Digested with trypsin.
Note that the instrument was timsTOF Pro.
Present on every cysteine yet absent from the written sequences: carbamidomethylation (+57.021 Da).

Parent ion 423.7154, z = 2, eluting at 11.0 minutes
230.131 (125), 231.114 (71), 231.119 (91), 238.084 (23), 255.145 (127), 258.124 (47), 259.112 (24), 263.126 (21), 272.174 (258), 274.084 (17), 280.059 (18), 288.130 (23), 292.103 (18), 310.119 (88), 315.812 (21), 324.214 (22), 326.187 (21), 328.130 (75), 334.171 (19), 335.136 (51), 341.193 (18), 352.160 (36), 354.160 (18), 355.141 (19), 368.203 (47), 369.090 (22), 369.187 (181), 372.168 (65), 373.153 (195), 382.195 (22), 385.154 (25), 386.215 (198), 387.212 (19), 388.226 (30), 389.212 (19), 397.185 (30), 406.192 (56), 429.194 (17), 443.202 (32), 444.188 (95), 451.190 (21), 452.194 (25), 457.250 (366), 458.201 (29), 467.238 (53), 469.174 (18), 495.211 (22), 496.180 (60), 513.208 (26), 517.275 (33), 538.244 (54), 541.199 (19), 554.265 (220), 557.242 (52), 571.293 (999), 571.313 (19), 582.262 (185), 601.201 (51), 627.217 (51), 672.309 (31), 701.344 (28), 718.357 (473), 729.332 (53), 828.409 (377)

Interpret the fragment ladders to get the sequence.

The precursor appears at m/z 423.7154 with charge 2+; its neutral mass is 845.416 Da.

y series, read from the C-terminus, starting from water plus a proton (19.018):
y2 272.174: +253.156 = a gap (could be P + R, in either order)
y3 386.215: +114.041 = N
y4 457.250: +71.035 = A
y5 571.293: +114.043 = N
y6 718.357: +147.064 = F
Whole peptide (MH+) minus the last y ion: 128.07 = Q

These singly charged ions give only part of the sequence: QFNAN{253.156}.

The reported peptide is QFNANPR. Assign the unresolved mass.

253.156 Da is PR, whose residues add up to 253.154.
The whole peptide comes to 845.414 Da, against 845.416 measured.

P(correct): 99%
Explained peaks: [(272.17, "y2"), (386.22, "y3"), (457.25, "y4"), (571.29, "y5"), (718.36, "y6"), (672.31, "b6"), (255.15, "y2-NH3"), (368.20, "y3-H2O"), (369.19, "y3-NH3"), (554.27, "y5-NH3"), (701.34, "y6-NH3"), (258.12, "b2-H2O"), (259.11, "b2-NH3"), (372.17, "b3-H2O"), (373.15, "b3-NH3"), (443.20, "b4-H2O"), (444.19, "b4-NH3"), (557.24, "b5-H2O"), (397.19, "int NANP")]